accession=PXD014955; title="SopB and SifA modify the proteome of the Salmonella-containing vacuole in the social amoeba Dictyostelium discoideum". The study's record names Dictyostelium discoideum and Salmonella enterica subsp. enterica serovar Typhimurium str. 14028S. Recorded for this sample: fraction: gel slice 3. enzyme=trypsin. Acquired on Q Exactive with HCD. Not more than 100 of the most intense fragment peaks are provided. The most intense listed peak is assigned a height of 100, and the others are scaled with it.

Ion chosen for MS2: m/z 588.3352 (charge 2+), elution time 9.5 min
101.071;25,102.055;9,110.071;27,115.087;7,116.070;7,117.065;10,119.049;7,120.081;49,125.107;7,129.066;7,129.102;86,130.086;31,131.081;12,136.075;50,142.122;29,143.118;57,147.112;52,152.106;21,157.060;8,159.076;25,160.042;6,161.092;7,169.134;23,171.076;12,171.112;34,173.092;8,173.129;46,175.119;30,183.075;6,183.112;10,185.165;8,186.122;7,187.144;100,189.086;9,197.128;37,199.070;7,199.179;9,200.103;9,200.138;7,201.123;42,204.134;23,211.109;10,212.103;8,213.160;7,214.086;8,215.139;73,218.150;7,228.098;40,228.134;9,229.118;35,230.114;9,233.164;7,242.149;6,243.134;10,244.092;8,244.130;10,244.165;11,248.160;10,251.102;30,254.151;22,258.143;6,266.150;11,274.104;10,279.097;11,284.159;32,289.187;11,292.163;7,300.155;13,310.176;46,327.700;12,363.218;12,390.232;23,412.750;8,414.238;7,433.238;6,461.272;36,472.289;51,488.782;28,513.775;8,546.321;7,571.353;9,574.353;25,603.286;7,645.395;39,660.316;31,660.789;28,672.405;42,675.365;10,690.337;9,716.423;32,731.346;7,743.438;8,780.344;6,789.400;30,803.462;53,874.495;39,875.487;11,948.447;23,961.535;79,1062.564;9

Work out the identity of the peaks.
147.112 → y1
218.150 → y2
289.187 → y3
390.232 → y4
461.272 → y5
574.353 → y6
645.395 → y7
716.423 → y8
803.462 → y9
874.495 → y10
961.535 → y11
1062.564 → y12
215.139 → b2
129.102 → y1-H2O
130.086 → y1-NH3
200.138 → y2-H2O
201.123 → y2-NH3
197.128 → b2-H2O
284.159 → b3-H2O
187.144 → a2
212.103 → ASA-H2O internal
230.114 → ASA internal
244.130 → ATA internal

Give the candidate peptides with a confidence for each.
{"LTSASAAIATAAK": "99%"}

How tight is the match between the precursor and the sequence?
Against the calculated m/z of 588.3352, the error is +0.1 ppm.

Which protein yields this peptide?
Protovillin (vilB, P36418, Dictyostelium discoideum), residues 179 to 191.

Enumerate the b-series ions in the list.
b2.

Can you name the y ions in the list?
y1, y2, y3, y4, y5, y6, y7, y8, y9, y10, y11 and y12.